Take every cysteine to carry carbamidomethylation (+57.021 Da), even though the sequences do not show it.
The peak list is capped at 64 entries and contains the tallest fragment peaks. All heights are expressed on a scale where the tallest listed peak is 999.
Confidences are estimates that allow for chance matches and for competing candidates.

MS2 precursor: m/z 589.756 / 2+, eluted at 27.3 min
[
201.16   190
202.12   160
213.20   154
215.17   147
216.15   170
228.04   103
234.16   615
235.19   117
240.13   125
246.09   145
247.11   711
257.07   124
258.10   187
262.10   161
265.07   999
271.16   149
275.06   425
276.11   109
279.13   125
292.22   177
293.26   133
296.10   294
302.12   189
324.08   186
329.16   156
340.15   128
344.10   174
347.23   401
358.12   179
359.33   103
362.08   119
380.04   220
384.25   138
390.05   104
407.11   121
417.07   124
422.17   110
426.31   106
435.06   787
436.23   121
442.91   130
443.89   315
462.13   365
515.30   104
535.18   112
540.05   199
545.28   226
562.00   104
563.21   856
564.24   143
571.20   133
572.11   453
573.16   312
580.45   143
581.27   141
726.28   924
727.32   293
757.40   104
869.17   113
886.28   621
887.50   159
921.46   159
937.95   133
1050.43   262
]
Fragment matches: 234.16 = y2, 265.07 = a2, 275.06 = b2-H2O, 329.16 = y3-H2O, 347.23 = y3, 435.06 = b3-H2O, 436.23 = b3-H2O iso1, 443.89 = y7++, 462.13 = y4, 563.21 = y5, 564.24 = y5 iso1, 726.28 = y6, 727.32 = y6 iso1, 886.28 = y7
Putative peptide: EYCYTDLSK
How sure: 99%
PTMs: only the fixed ones; Theoretical neutral mass: 1177.4961 Da; Intensity explained: 45%; Bonds covered: 6 of 8; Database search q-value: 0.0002

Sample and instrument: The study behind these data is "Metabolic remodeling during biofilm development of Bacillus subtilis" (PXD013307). Biological source: Bacillus subtilis subsp. subtilis NCIB 3610 = ATCC 6051 = DSM 10. Recorded for this sample: strain: NCIB 3610; material: pellicle biofilm cells; time: 32 h. Protease: trypsin. The fragments were produced by HCD. Fragment masses are of low resolution, good to about 0.5 m/z.